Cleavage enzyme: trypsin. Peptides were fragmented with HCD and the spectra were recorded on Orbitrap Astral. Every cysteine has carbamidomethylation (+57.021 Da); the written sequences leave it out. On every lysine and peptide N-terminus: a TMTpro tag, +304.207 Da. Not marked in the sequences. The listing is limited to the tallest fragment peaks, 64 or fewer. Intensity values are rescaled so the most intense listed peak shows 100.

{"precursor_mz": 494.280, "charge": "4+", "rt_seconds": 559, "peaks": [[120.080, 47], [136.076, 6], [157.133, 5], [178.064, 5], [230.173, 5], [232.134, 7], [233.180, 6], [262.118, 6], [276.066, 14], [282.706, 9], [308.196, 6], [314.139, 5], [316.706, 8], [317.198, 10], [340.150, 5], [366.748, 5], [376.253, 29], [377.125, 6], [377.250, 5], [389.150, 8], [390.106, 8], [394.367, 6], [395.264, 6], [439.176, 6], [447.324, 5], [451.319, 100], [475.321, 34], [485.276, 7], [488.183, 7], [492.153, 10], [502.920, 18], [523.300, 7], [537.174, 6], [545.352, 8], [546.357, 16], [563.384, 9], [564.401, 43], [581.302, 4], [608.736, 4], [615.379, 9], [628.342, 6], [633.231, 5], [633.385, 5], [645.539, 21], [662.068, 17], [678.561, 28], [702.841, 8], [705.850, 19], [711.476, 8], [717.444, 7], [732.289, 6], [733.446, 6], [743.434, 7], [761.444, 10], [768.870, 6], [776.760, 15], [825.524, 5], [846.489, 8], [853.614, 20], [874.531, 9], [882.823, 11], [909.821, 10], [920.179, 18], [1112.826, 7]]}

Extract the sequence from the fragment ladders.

The precursor's neutral mass is 1973.091 Da, given m/z 494.280 and charge 4+.

y series from the C-terminal end, starting value H2O + H+ (19.018):
y1 451.319: +432.301 = K(+304.21)
y2 564.401: +113.082 = L/I
y3 711.476: +147.075 = F
y4 825.524: +114.048 = N
Going from the last y ion to the whole peptide (MH+): 1148.57 = an unread stretch

Series: b; read from: N-terminus; start: a proton (1.007):
b1 376.253: +375.246 = A with the terminal +304.21
b2 475.321: +99.068 = V
b3 546.357: +71.036 = A
b4 633.385: +87.028 = S
b5 761.444: +128.059 = Q
b6 874.531: +113.087 = L/I

Across the two ladders, b 874.531 to the complement of y 825.524: 275.05 = possibly C(+57.02) + D

Putting the steps together: AVASQL(275.05 Da)NFLK. This is not a full sequence. I and L are not distinguished.

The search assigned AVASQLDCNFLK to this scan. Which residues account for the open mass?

275.05 Da is DC[Carbamidomethyl], whose residues add up to 275.058.
The peptide's calculated mass is 1973.090 Da.

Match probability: 0.99
Fragment ions: 451.32 = y1; 120.08 = imm(F); 564.40 = y2; 475.32 = b2; 376.25 = b1; 546.36 = b3; 276.07 = internal-DC; 761.44 = b5; 282.71 = y2++; 874.53 = b6; 615.38 = b4-H2O; 389.15 = internal-LDC; 711.48 = y3; 390.11 = internal-DCN; 743.43 = b5-H2O; 262.12 = internal-NF; 537.17 = internal-DCNF; 633.39 = b4; 825.52 = y4; 447.32 = a2